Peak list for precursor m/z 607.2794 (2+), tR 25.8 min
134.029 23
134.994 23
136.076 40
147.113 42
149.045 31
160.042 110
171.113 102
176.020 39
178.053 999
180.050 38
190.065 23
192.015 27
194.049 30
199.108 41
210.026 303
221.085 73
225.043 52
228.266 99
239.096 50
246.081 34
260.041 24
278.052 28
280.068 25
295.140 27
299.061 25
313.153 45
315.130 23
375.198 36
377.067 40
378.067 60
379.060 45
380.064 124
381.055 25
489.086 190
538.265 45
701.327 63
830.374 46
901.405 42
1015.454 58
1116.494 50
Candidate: PTNAEYYNGGK
ID confidence: 99%
Close rivals: none
Modifications: none | Calculated monoisotopic mass: 1212.5411 Da | Bonds covered: 8 of 10 | Precursor neutral mass: 1212.544 Da
Annotated peaks:
| m/z | ion |
|---|---|
| 147.113 | y1 |
| 375.198 | y4 |
| 538.265 | y5 |
| 701.327 | y6 |
| 830.374 | y7 |
| 901.405 | y8 |
| 1015.454 | y9 |
| 1116.494 | y10 |
| 199.108 | b2 |
| 313.153 | b3 |
| 295.140 | b3-H2O |
| 171.113 | a2 |
| 136.076 | imm(Y) |

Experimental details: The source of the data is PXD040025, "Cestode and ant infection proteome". Biological source: Temnothorax nylanderi. The digest was prepared with trypsin. MS2 spectra: HCD, acquired on Q Exactive HF.